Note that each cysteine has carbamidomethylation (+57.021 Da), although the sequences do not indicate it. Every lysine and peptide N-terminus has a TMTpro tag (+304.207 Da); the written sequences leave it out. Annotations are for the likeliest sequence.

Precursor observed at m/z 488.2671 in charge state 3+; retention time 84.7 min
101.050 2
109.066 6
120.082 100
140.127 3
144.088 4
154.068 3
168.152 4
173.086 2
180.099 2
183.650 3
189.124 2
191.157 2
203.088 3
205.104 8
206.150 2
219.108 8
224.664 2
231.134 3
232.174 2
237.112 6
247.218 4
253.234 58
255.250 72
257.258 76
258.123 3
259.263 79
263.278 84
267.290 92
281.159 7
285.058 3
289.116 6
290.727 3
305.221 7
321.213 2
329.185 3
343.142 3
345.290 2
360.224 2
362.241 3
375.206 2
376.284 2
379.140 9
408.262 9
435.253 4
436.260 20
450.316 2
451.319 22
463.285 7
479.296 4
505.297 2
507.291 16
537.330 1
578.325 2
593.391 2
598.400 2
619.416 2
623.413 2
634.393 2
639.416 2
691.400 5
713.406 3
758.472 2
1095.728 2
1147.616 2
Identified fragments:
* 120.082 = Imm-F
* 408.262 = a1
* 436.260 = b1
* 451.319 = y1
* 479.296 = a2
* 507.291 = b2
* 578.325 = b3
* 598.400 = y2
* 713.406 = y3
Best hit: MAADGDFK [65%]; alternatively another sequence or form [35%]

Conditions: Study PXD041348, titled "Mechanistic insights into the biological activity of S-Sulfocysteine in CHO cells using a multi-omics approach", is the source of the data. Material from Cricetulus griseus was analysed. The sample: run type: fraction series; strain: CHO-K1 GS; material: cells; extract: tryptic peptides, high pH reversed-phase fraction; fraction: fraction 2. The digesting enzyme was trypsin. Instrument of acquisition: timsTOF Pro.